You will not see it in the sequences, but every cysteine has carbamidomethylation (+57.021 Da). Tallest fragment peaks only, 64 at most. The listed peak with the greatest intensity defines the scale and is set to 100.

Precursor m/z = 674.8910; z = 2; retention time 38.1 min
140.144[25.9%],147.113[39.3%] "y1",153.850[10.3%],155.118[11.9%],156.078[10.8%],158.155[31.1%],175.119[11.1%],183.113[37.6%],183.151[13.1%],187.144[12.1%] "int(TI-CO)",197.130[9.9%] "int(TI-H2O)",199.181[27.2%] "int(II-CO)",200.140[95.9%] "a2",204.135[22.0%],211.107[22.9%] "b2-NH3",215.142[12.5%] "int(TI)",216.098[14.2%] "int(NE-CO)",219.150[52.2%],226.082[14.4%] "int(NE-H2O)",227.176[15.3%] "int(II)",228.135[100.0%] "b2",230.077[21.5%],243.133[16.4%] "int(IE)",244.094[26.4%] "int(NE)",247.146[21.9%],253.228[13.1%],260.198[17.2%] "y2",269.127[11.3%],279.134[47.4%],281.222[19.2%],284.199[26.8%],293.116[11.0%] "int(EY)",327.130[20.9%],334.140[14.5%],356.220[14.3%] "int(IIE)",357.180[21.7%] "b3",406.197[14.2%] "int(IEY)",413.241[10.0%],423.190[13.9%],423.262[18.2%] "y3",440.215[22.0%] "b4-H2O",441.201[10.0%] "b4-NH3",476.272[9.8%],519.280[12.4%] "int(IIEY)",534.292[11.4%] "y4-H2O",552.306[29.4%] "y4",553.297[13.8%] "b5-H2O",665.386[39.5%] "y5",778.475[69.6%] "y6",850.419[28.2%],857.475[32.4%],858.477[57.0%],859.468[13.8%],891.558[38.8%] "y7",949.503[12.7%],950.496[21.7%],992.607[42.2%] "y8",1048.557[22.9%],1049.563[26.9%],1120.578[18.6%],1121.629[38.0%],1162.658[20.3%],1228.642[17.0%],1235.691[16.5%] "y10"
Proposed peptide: INETIIIEYLK (confidence 0.99)
Monoisotopic mass: 1347.7650 Da
Error: +1.8 ppm
Explained intensity: 51%
Backbone bonds with an ion: 10 of 10
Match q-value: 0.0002
Residues the ladder does not order: none

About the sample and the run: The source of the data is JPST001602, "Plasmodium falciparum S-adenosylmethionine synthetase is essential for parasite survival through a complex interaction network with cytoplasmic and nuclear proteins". Sample conditions: organism: Plasmodium falciparum; strain: NF54; extract: streptavidin pull-down of biotinylated proteins; method: nanoLC-MS/MS Orbitrap Exploris 480 DDA positive mode. The proteins had been digested by trypsin. Dissociation method: HCD.